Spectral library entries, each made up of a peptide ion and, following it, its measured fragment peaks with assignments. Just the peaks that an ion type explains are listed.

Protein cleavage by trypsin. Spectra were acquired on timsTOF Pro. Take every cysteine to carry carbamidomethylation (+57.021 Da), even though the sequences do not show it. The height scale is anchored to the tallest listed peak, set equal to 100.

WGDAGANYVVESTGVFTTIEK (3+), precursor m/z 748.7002
430.171	6	b4
489.768	8	y9-NH3++
558.230	16	b6
591.332	34	y5
655.246	41	b7-NH3
672.276	32	b7
738.402	83	y6
818.312	38	b8-NH3
835.335	60	b8
837.465	31	y7
894.492	100	y8
917.370	32	b9-NH3
934.401	38	b9
995.544	18	y9
1033.476	15	b10
1082.575	42	y10
1211.609	37	y11
1310.688	9	y12
Match probability: 99%